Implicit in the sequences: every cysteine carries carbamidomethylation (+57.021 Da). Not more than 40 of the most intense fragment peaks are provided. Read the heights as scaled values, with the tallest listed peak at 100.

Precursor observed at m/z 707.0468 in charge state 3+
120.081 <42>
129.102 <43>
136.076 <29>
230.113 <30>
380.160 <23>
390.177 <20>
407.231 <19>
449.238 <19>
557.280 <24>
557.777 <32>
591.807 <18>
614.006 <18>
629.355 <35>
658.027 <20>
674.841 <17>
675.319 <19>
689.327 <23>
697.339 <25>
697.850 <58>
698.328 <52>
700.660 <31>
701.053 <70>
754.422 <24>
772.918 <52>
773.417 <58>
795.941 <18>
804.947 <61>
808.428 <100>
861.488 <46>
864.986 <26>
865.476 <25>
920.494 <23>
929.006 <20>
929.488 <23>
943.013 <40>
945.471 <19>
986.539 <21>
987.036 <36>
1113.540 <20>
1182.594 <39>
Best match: FSYLTAHKIIHSGEKPYK
Confidence: 99%
Runners-up: n/a
Modifications: none; Neutral mass: 2118.119 Da
Ion assignments:
120.081 <42> imm F
129.102 <43> y1-H2O
136.076 <29> imm Y
230.113 <30> ?
380.160 <23> b3-H2O
390.177 <20> ?
407.231 <19> y3
449.238 <19> internal YLTA
557.280 <24> ?
557.777 <32> ?
591.807 <18> ?
614.006 <18> ?
629.355 <35> ?
658.027 <20> y17+++
674.841 <17> ?
675.319 <19> ?
689.327 <23> ?
697.339 <25> ?
697.850 <58> ?
698.328 <52> ?
700.660 <31> ?
701.053 <70> precursor-H2O+++
754.422 <24> y13++
772.918 <52> ?
773.417 <58> ?
795.941 <18> y14-H2O++
804.947 <61> y14++
808.428 <100> y7
861.488 <46> y15++
864.986 <26> ?
865.476 <25> ?
920.494 <23> ?
929.006 <20> ?
929.488 <23> ?
943.013 <40> y16++
945.471 <19> y8
986.539 <21> y17++
987.036 <36> b17++
1113.540 <20> ?
1182.594 <39> ?

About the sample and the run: Fragmentation | HCD. The sample consists of synthetic peptides.